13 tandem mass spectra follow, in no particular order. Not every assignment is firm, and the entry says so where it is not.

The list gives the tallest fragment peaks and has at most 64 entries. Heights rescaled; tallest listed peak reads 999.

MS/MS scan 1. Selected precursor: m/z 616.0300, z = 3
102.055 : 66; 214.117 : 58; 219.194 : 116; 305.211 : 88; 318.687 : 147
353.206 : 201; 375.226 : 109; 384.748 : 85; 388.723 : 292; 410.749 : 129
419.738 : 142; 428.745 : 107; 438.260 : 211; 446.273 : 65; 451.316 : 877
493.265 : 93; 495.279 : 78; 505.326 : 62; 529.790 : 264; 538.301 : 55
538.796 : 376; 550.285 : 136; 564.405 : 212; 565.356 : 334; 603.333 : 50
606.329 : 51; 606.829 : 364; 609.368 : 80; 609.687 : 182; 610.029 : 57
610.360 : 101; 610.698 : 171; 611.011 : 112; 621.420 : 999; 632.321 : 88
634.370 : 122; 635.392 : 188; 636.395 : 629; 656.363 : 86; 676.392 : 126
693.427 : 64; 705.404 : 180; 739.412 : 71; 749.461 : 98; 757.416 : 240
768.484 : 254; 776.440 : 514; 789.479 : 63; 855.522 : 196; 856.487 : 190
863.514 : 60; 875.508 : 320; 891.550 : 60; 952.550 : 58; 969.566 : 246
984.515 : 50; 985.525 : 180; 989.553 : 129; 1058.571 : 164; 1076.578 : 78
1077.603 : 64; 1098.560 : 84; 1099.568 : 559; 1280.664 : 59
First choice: [iTRAQ8plex]-TVEAAVNSFGLK[iTRAQ8plex] via the M+2 peak 0.99
Theoretical neutral mass: 1843.0665 Da | Share of listed intensity explained: 42% | Bond coverage: 10 of 11 | From protein: Uncharacterized protein (PTTT1_LOCUS44827, A0A8J9XBC8) | Organism: Phaeodactylum tricornutum | Precursor neutral mass: 1845.068 Da (M+2 peak)
Assigned peaks: E immonium = 102.055, int(VN) = 214.117, tag ion = 305.211, y4²⁺ = 384.748, y1 = 451.316, b2 = 505.326, y2 = 564.405, prec-NH3³⁺ = 609.687, y3 = 621.420, b3 = 634.370, b4 = 705.404, y4 = 768.484, b5 = 776.440, y5 = 855.522, b6 = 875.508, y6 = 969.566, b7 = 989.553, b8-H2O = 1058.571, b8 = 1076.578, b10 = 1280.664

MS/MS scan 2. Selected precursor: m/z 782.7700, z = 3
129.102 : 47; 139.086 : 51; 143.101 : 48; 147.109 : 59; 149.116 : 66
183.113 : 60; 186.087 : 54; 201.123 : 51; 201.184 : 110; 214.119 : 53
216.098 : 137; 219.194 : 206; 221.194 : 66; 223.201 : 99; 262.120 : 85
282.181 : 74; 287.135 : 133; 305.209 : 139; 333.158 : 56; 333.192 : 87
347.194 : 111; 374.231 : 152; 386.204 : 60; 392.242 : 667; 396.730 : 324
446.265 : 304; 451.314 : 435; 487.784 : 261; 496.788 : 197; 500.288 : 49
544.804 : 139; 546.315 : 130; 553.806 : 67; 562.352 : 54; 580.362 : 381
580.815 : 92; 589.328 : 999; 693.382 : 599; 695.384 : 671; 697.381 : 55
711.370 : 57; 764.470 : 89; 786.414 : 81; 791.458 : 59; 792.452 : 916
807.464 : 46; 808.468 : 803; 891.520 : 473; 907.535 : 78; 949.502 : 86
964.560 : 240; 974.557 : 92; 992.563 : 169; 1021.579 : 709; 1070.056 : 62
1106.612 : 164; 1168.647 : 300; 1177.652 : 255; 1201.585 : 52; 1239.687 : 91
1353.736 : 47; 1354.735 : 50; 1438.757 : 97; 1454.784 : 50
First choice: [iTRAQ8plex]-SPGFVVTNAFGGVLDEK[iTRAQ8plex] via the M+1 peak 0.99
Theoretical neutral mass: 2344.2888 Da | Share of listed intensity explained: 66% | Bond coverage: 15 of 16 | From protein: NAD(P)-binding domain-containing protein (PHATRDRAFT_10747, B7FUD8) | Organism: Phaeodactylum tricornutum | Precursor neutral mass: 2345.288 Da (M+1 peak)
Assigned peaks: int(VT-H2O) = 183.113, int(NA) = 186.087, int(VT) = 201.123, int(GGV) = 214.119, int(TN) = 216.098, int(FGG) = 262.120, int(TNA) = 287.135, tag ion = 305.209, int(VTNA) = 386.204, b1 = 392.242, y1 = 451.314, int(PGFVV) = 500.288, b3 = 546.315, y2-H2O = 562.352, y2 = 580.362, b4 = 693.382, y3 = 695.384, b5 = 792.452, y4 = 808.468, b6 = 891.520, y5 = 907.535, y6 = 964.560, b7-H2O = 974.557, b7 = 992.563, y7 = 1021.579, b8 = 1106.612, y8 = 1168.647, b9 = 1177.652, y9 = 1239.687, y10 = 1353.736, y10 iso1 = 1354.735, b12 = 1438.757, y11 = 1454.784

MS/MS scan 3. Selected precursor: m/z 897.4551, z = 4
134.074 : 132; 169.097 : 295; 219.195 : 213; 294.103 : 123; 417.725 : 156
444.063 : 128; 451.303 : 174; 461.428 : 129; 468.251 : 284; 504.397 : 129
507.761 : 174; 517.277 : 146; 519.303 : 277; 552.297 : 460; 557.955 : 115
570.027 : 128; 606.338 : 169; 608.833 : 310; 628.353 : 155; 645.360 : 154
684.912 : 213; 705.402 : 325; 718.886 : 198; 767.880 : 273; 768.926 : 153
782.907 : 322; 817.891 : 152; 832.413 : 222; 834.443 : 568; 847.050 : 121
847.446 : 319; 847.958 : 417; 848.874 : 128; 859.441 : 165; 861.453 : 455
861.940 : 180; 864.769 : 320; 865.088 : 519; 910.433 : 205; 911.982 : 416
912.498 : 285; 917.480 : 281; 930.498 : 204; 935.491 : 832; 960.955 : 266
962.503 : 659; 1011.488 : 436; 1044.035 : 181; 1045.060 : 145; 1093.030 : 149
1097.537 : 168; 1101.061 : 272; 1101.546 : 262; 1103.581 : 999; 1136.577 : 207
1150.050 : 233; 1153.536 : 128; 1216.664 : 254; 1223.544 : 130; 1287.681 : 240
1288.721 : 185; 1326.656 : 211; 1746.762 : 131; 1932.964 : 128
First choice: [iTRAQ8plex]-DVSVETPAIANYTTGEVM[Oxidation]GVS[Phospho]SDRLAAK[iTRAQ8plex] via the M+1 peak 0.55 or [iTRAQ8plex]-DVSVETPAIANYTTGEVM[Oxidation]GVSS[Phospho]DRLAAK[iTRAQ8plex] via the M+1 peak 0.35
The peaks do not settle the modification site.
From protein: acetyl-CoA C-acyltransferase (PTTT1_LOCUS8188, A0A8J9SFU2) | Organism: Phaeodactylum tricornutum | Precursor neutral mass: 3585.791 Da (M+1 peak)
Assigned peaks for the first candidate: int(PA) = 169.097, b2 = 519.303, b3 = 606.338, b4 = 705.402, y11-H3PO4²⁺ = 718.886, y11²⁺ = 767.880, b5 = 834.443, y14-H3PO4²⁺ = 861.453, y15-H3PO4²⁺ = 911.982, b6-H2O = 917.480, b6 = 935.491, y16-H3PO4²⁺ = 962.503, y16²⁺ = 1011.488, y17-H3PO4²⁺ = 1044.035, y17²⁺ = 1093.030, y18-H3PO4²⁺ = 1101.061, b8 = 1103.581, y19-H3PO4²⁺ = 1136.577, y18²⁺ = 1150.050, b9 = 1216.664

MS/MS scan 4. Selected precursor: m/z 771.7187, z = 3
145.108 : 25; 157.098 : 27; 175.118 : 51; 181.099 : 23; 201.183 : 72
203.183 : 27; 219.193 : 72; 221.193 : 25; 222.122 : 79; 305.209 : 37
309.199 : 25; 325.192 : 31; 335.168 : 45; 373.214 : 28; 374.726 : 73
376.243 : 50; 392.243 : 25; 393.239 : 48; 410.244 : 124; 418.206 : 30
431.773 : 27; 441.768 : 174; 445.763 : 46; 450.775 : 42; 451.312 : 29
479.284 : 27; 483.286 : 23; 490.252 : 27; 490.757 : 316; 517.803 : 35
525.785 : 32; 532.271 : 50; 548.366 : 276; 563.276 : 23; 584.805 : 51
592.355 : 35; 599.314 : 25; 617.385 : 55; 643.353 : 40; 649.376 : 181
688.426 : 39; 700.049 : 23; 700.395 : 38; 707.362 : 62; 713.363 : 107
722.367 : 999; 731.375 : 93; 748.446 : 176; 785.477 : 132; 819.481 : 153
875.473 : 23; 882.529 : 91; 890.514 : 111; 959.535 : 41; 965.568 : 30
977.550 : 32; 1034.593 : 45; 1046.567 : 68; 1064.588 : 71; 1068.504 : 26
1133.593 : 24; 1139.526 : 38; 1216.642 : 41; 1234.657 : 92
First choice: [iTRAQ8plex]-SSLGVAASSST[Phospho]PPAS[Phospho]PK[iTRAQ8plex] via the M+1 peak 0.75 or [iTRAQ8plex]-SSLGVAASSS[Phospho]TPPAS[Phospho]PK[iTRAQ8plex] via the M+1 peak 0.15 or [iTRAQ8plex]-SSLGVAASS[Phospho]STPPAS[Phospho]PK[iTRAQ8plex] via the M+1 peak 0.10
The peaks do not settle the modification site.
From protein: Protein kinase domain-containing protein (MYT1, B7FVD7) | Organism: Phaeodactylum tricornutum | Precursor neutral mass: 2312.134 Da (M+1 peak)
Assigned peaks for the first candidate: tag ion = 305.209, y3-H3PO4²⁺ = 309.199, b1 = 392.243, y5-H3PO4²⁺ = 393.239, y6-H3PO4²⁺ = 441.768, y1 = 451.312, y6²⁺ = 490.757, y7-H3PO4²⁺ = 532.271, y2 = 548.366, b3 = 592.355, y3-H3PO4 = 617.385, b4 = 649.376, y4-H3PO4 = 688.426, b5 = 748.446, y5-H3PO4 = 785.477, b6 = 819.481, y6-H3PO4 = 882.529, b7 = 890.514, b8-H2O = 959.535, b8 = 977.550, b9-H2O = 1046.567, b9 = 1064.588, b10-H2O = 1133.593, b11-H3PO4 = 1234.657

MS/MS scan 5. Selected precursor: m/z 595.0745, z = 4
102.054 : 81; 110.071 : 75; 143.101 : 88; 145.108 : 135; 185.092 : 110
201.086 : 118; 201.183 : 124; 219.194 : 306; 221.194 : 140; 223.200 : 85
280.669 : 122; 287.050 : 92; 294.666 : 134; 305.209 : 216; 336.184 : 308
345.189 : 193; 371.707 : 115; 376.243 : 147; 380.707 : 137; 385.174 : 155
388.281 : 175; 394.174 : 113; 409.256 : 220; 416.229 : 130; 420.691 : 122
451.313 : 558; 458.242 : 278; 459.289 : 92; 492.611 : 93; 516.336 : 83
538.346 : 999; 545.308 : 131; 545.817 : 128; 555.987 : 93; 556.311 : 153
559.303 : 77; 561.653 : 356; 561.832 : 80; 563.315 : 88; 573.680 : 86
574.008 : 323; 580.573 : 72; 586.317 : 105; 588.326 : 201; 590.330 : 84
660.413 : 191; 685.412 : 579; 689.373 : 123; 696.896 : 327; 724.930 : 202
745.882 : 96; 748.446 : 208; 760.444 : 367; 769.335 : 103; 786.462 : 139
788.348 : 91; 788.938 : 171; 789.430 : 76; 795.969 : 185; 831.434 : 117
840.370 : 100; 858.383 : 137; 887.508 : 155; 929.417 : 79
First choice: [iTRAQ8plex]-AT[Phospho]ETAAEK[iTRAQ8plex]TTFSK[iTRAQ8plex] 0.99
Theoretical neutral mass: 2376.2706 Da | Share of listed intensity explained: 48% | Bond coverage: 10 of 12 | From protein: fructose-bisphosphate aldolase (FbaC1, Q84XB5) | Organism: Phaeodactylum tricornutum | Precursor neutral mass: 2376.269 Da
Assigned peaks: E immonium = 102.054, int(AE) = 201.086, tag ion = 305.209, b1 = 376.243, y1 = 451.313, b2-H3PO4 = 459.289, y2 = 538.346, b3-H3PO4 = 588.326, y6²⁺ = 660.413, y3 = 685.412, b4-H3PO4 = 689.373, b8-H3PO4²⁺ = 696.896, y7²⁺ = 724.930, b8²⁺ = 745.882, y8²⁺ = 760.444, b4-H2O = 769.335, y4 = 786.462, y9²⁺ = 795.969, b6-H3PO4 = 831.434, b5-H2O = 840.370, b5 = 858.383, y5 = 887.508, b6 = 929.417

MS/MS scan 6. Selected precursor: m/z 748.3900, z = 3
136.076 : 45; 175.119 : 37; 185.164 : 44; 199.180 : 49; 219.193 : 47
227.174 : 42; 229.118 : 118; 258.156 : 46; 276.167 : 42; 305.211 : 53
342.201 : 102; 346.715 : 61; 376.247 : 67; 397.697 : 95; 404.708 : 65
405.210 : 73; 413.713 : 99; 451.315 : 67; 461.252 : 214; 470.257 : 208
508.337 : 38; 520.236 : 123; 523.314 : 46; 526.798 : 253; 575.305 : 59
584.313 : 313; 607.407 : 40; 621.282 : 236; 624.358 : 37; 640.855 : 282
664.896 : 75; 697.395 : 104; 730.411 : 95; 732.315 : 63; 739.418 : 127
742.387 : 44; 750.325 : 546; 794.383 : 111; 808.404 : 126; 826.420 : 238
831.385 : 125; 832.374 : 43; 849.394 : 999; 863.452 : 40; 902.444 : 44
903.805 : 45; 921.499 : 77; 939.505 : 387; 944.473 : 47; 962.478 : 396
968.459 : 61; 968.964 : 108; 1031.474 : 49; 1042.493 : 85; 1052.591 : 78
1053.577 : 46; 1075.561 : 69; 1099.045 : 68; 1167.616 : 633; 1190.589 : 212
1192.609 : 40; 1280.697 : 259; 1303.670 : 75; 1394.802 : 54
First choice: [iTRAQ8plex]-AFTDSILDLIVETDETR via the M+1 peak 0.99
Theoretical neutral mass: 2241.1683 Da | Share of listed intensity explained: 64% | Bond coverage: 15 of 16 | From protein: Glutamate/phenylalanine/leucine/valine/L-tryptophan dehydrogenase C-terminal domain-containing protein (PHATRDRAFT_45239, B7FWY4) | Organism: Phaeodactylum tricornutum | Precursor neutral mass: 2242.148 Da (M+1 peak)
Assigned peaks: y1 = 175.119, int(IL-CO) = 199.180, int(IL) = 227.174, int(LD) = 229.118, y2-H2O = 258.156, y2 = 276.167, tag ion = 305.211, int(ILD) = 342.201, b1 = 376.247, y3 = 405.210, y4 = 520.236, b2 = 523.314, y5 = 621.282, b3 = 624.358, y6-H2O = 732.315, prec-NH3³⁺ = 742.387, y6 = 750.325, b5-H2O = 808.404, b5 = 826.420, y7-H2O = 831.385, y7-NH3 = 832.374, y7 = 849.394, b6-H2O = 921.499, b6 = 939.505, y8-H2O = 944.473, y8 = 962.478, b7 = 1052.591, y9 = 1075.561, b8 = 1167.616, y10 = 1190.589, b9 = 1280.697, y11 = 1303.670

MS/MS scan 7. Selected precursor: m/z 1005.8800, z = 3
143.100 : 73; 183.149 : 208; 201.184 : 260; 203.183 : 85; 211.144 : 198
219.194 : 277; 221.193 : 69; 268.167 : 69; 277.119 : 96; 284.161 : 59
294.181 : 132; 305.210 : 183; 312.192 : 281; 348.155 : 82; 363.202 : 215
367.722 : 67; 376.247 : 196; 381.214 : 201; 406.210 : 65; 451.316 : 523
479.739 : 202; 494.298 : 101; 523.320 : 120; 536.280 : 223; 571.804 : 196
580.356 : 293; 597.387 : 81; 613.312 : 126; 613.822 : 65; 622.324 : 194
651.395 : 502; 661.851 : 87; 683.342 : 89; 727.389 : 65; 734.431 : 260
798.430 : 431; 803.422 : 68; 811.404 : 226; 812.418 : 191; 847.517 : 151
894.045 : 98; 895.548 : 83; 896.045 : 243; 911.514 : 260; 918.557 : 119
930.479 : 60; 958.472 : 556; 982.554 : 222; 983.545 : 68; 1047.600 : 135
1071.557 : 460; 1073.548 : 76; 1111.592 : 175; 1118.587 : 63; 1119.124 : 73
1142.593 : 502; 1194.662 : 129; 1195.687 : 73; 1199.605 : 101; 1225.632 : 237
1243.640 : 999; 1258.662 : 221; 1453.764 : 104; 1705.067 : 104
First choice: [iTRAQ8plex]-AFC[Carbamidomethyl]QFIATPITSLFEAIM[Oxidation]AEK[iTRAQ8plex] via the M+3 peak 0.99
Theoretical neutral mass: 3011.5962 Da | Share of listed intensity explained: 67% | Bond coverage: 17 of 20 | From protein: Tr-type G domain-containing protein (PTTT1_LOCUS10886, A0A8J9X1A3) | Organism: Phaeodactylum tricornutum | Precursor neutral mass: 3014.618 Da (M+3 peak)
Assigned peaks: int(PI-CO) = 183.149, int(PI) = 211.144, int(FE) = 277.119, int(TPI-H2O) = 294.181, tag ion = 305.210, int(TPI) = 312.192, int(FEA) = 348.155, b1 = 376.247, y1 = 451.316, b2 = 523.320, y2 = 580.356, y3 = 651.395, b3 = 683.342, y4-CH4SO = 734.431, y4 = 798.430, b4 = 811.404, y5-CH4SO = 847.517, y5 = 911.514, y6-CH4SO = 918.557, a5 = 930.479, b5 = 958.472, y6 = 982.554, y7-CH4SO = 1047.600, b6 = 1071.557, y7 = 1111.592, b7 = 1142.593, y8-CH4SO = 1194.662, b8-H2O = 1225.632, b8 = 1243.640, y8 = 1258.662, b10 = 1453.764

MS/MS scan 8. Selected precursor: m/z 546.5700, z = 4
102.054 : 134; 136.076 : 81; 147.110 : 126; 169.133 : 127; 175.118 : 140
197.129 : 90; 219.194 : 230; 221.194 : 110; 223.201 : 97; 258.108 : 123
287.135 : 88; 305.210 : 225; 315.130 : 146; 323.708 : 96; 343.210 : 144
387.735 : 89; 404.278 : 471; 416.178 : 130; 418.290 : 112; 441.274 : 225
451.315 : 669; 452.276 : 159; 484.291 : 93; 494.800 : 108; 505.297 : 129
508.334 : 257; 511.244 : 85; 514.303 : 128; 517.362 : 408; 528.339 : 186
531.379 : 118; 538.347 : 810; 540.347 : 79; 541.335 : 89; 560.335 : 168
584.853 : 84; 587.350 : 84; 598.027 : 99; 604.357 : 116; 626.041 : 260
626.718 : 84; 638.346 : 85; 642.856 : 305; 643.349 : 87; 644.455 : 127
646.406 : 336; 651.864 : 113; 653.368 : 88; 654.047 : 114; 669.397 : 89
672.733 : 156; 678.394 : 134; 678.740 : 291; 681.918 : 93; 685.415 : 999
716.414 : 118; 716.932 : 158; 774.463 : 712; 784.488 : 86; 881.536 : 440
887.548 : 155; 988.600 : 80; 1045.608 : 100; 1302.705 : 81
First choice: [iTRAQ8plex]-VLEQLTGQQPVFSK[iTRAQ8plex] via the M+1 peak 0.60 or [iTRAQ8plex]-VLEQLTGQ[Deamidated]QPVFSK[iTRAQ8plex] 0.20 or [iTRAQ8plex]-VLEQLTGQQ[Deamidated]PVFSK[iTRAQ8plex] 0.20
Deamidation and a 13C precursor both add about 1 Da.
From protein: 50S ribosomal protein L5, chloroplastic (PTTT1_LOCUS32533, A0A8J9SAR4) | Organism: Phaeodactylum tricornutum | Precursor neutral mass: 2182.251 Da (M+1 peak)
Assigned peaks for the first candidate: E immonium = 102.054, int(PV-CO) = 169.133, int(PV) = 197.129, int(EQ) = 258.108, int(TGQ) = 287.135, tag ion = 305.210, y3²⁺ = 343.210, b1 = 404.278, y5²⁺ = 441.274, y1 = 451.315, y6²⁺ = 505.297, b2 = 517.362, y2 = 538.347, b3 = 646.406, y3 = 685.415, b4 = 774.463, y4 = 784.488, y5 = 881.536, b5 = 887.548, b6 = 988.600, b7 = 1045.608

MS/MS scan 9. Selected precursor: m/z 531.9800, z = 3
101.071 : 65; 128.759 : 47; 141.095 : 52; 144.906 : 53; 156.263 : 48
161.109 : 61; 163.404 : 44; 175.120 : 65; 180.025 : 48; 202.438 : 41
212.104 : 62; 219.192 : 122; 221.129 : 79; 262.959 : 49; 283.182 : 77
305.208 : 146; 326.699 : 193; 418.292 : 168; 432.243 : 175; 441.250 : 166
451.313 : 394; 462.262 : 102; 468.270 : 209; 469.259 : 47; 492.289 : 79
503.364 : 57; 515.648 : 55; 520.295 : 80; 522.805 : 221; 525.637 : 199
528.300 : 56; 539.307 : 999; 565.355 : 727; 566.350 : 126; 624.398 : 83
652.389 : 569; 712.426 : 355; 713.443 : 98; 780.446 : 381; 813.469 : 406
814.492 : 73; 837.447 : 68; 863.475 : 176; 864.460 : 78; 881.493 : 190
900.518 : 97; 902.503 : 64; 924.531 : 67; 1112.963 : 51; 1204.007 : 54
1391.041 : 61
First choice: [iTRAQ8plex]-YAIQTFNK[iTRAQ8plex] via the M+1 peak 0.99
Theoretical neutral mass: 1591.9184 Da | Share of listed intensity explained: 65% | Bond coverage: 7 of 7 | From protein: phosphoglycerate dehydrogenase (PTTT1_LOCUS38506, A0A8J9SD13) | Organism: Phaeodactylum tricornutum | Precursor neutral mass: 1592.918 Da (M+1 peak)
Assigned peaks: Q immonium = 101.071, y2²⁺ = 283.182, tag ion = 305.208, y1 = 451.313, y5-H2O²⁺ = 462.262, b1 = 468.270, prec-H2O³⁺ = 525.637, b2 = 539.307, y2 = 565.355, a3 = 624.398, b3 = 652.389, y3 = 712.426, b4 = 780.446, y4 = 813.469, b5-H2O = 863.475, b5-NH3 = 864.460, b5 = 881.493

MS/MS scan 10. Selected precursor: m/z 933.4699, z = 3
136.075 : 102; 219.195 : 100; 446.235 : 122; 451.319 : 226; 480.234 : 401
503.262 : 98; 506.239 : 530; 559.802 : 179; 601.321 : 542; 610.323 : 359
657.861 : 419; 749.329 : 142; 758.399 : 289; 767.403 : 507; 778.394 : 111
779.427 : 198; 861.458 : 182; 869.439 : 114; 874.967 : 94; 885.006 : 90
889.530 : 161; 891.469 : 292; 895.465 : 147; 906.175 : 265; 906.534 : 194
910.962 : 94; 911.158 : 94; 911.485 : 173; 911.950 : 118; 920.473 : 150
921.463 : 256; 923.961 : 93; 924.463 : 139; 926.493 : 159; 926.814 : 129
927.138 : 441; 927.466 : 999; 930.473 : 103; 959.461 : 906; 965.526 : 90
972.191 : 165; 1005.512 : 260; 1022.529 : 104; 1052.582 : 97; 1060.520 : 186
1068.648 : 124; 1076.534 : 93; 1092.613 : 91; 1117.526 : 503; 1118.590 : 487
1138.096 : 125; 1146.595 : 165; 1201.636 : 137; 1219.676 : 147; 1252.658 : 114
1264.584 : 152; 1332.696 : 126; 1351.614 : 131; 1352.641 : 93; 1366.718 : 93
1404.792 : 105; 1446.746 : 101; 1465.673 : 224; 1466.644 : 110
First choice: [iTRAQ8plex]-ADTN[Deamidated]AINITLNSFGTPLNEPSM[Oxidation]R via the M+1 peak 0.85
Theoretical neutral mass: 2796.3907 Da | Share of listed intensity explained: 45% | Bond coverage: 12 of 22 | From protein: V-type proton ATPase subunit (PHATR_21030, B5Y3H8) | Organism: Phaeodactylum tricornutum | Precursor neutral mass: 2797.388 Da (M+1 peak)
Assigned peaks: y8²⁺ = 480.234, y4 = 506.239, y6 = 749.329, b5 = 778.394, b6 = 891.469, y8-CH4SO = 895.465, prec-H2O³⁺ = 927.138, prec-NH3³⁺ = 927.466, y8 = 959.461, b7 = 1005.512, y9 = 1060.520, y10 = 1117.526, b8 = 1118.590, b9-H2O = 1201.636, y11 = 1264.584, y12 = 1351.614, b11 = 1446.746, y13 = 1465.673

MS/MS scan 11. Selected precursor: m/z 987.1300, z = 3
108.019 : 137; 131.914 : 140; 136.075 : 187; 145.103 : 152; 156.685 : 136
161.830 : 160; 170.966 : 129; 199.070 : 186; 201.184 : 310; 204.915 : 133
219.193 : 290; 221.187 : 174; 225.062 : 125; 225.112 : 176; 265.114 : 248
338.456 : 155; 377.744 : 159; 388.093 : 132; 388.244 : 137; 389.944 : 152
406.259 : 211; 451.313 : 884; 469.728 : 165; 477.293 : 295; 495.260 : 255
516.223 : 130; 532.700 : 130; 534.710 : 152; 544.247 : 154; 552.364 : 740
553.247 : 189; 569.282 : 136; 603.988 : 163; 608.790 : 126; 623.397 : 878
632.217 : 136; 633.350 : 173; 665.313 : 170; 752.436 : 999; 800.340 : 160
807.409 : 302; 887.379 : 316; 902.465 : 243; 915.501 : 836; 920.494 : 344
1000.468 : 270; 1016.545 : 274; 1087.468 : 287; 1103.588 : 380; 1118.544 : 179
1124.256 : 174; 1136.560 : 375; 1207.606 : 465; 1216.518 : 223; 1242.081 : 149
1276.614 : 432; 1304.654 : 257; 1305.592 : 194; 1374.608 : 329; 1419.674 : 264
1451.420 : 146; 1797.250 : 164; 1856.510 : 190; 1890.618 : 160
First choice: [iTRAQ8plex]-TAS[Phospho]SSSLSEASFDGGSSTYEATK[iTRAQ8plex] via the M+1 peak 0.55 or [iTRAQ8plex]-TASS[Phospho]SSLSEASFDGGSSTYEATK[iTRAQ8plex] via the M+1 peak 0.30 or [iTRAQ8plex]-TASSS[Phospho]SLSEASFDGGSSTYEATK[iTRAQ8plex] via the M+1 peak 0.10
The peaks do not settle the modification site.
From protein: C2 domain-containing protein (PTTT1_LOCUS18815, A0A8J9SKF3) | Organism: Phaeodactylum tricornutum | Precursor neutral mass: 2958.368 Da (M+1 peak)
Assigned peaks for the first candidate: Y immonium = 136.075, int(TY) = 265.114, b1 = 406.259, y1 = 451.313, b2 = 477.293, y2 = 552.364, y3 = 623.397, b4-H3PO4 = 633.350, y4 = 752.436, b5-H2O = 800.340, b6-H3PO4 = 807.409, b6-H2O = 887.379, y5 = 915.501, b7-H3PO4 = 920.494, b7-H2O = 1000.468, y6 = 1016.545, y7 = 1103.588, b9-H3PO4 = 1136.560, b10-H3PO4 = 1207.606, b9-H2O = 1216.518, y10 = 1304.654, b10 = 1305.592, b11-H2O = 1374.608, y11 = 1419.674

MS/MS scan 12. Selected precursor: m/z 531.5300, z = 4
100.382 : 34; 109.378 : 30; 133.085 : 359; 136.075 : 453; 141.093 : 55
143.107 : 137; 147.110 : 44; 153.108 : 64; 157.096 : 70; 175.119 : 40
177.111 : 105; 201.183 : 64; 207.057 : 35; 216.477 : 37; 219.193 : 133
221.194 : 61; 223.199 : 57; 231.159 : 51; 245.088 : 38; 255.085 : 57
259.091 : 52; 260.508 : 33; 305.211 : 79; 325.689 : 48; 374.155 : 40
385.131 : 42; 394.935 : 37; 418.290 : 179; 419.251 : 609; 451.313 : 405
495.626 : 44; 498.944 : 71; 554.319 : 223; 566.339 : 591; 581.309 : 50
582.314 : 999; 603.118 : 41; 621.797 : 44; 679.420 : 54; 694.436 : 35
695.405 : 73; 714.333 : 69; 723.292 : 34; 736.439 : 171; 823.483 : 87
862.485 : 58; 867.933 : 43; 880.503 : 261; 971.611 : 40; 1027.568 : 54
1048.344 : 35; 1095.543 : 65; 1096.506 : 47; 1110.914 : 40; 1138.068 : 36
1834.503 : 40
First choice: [iTRAQ8plex]-NYIDGGGNFGSGLDK[iTRAQ8plex] via the M+1 peak 0.90 or [iTRAQ8plex]-NYIDGGGN[Deamidated]FGSGLDK[iTRAQ8plex] 0.05
Deamidation and a 13C precursor both add about 1 Da.
Theoretical neutral mass: 2121.0952 Da | Share of listed intensity explained: 62% | Bond coverage: 10 of 14 | From protein: Transketolase (PTTT1_LOCUS46362, A0A8J9SVE5) | Organism: Phaeodactylum tricornutum | Precursor neutral mass: 2122.091 Da (M+1 peak)
Assigned peaks for the first candidate: Y immonium = 136.075, tag ion = 305.211, b1 = 419.251, y1 = 451.313, a2 = 554.319, y2 = 566.339, b2 = 582.314, y3 = 679.420, b3 = 695.405, y4 = 736.439, y5 = 823.483, y6-H2O = 862.485, y6 = 880.503, y7 = 1027.568, b8 = 1095.543

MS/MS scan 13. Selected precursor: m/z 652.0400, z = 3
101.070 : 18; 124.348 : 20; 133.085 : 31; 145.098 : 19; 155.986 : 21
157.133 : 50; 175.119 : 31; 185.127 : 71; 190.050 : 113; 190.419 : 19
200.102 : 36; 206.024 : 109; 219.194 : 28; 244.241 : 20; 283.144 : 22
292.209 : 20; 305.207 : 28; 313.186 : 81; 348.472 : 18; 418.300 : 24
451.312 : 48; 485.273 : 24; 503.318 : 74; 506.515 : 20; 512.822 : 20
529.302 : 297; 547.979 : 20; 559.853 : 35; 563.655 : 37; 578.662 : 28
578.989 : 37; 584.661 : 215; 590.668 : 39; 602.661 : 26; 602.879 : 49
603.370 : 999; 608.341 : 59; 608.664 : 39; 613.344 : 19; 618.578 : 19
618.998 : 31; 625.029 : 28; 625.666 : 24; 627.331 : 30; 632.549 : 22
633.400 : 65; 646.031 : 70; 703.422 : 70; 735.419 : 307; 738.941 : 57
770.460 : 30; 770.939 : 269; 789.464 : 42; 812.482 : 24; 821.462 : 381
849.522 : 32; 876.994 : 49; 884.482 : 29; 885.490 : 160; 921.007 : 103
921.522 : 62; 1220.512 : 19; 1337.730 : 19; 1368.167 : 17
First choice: IAQTAGM[Oxidation]FIRPLSTK[iTRAQ8plex] 0.99
Theoretical neutral mass: 1953.1024 Da | Share of listed intensity explained: 41% | Bond coverage: 10 of 14 | From protein: ABC transporter domain-containing protein (PHATRDRAFT_27838, B7G0T6) | Organism: Phaeodactylum tricornutum | Precursor neutral mass: 1953.098 Da
Assigned peaks: Q immonium = 101.070, a2 = 157.133, b2 = 185.127, b3 = 313.186, y1 = 451.312, b5 = 485.273, y6²⁺ = 503.318, y12³⁺ = 547.979, y7²⁺ = 559.853, y8²⁺ = 633.400, prec-H2O³⁺ = 646.031, y10-CH4SO²⁺ = 703.422, y10²⁺ = 735.419, y11-CH4SO²⁺ = 738.941, y11²⁺ = 770.939, y12-CH4SO²⁺ = 789.464, y12²⁺ = 821.462, y5 = 849.522, y13²⁺ = 885.490, y14²⁺ = 921.007

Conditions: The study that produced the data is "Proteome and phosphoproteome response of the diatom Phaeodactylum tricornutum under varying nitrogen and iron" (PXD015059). Taxon: Phaeodactylum tricornutum. Protease: trypsin. The instrument in this experiment was LTQ Orbitrap Velos.